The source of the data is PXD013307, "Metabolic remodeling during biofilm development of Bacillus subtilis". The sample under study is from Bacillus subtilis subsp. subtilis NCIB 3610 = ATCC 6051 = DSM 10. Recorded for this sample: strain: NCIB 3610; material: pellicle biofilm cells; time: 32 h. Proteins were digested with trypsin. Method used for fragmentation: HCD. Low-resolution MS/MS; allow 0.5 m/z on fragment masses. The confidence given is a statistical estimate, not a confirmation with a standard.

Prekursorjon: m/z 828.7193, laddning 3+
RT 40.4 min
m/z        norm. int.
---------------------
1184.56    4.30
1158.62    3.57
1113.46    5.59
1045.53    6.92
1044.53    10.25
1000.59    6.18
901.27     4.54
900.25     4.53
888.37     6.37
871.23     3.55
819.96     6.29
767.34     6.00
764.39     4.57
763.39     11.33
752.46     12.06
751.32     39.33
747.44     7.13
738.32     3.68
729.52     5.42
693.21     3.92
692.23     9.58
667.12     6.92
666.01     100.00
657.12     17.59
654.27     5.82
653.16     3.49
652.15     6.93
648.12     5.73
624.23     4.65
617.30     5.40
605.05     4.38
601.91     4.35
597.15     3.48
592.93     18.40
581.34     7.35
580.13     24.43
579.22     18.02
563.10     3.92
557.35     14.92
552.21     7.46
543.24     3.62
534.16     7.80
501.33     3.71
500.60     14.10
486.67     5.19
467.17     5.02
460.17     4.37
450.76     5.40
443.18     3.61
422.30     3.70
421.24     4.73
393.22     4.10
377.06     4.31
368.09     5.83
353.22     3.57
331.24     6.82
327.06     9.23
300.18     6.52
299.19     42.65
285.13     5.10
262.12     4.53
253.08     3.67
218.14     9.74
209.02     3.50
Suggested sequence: NAVDDHVTVTC[+57.0215]DIGSHAIWMSR, probability 0.99
Modified residues: carbamidomethylation on C11
Theoretical neutral mass: 2483.1322 Da
Precursor error: +1.6 ppm
Matched intensity: 25%
Bonds covered: 9 of 21
From protein: Acetolactate synthase (alsS, Q04789)
Residues: 385-406
Marked peaks:
751.32  b7
579.22  y4
752.46  b7 iso1
763.39  y6
1044.53  y9
692.23  y5
327.06  b6++
652.15  b6
1045.53  y9 iso1
285.13  b3
764.39  y6 iso1
262.12  y2
393.22  y3
693.21  y5 iso1
653.16  b6 iso1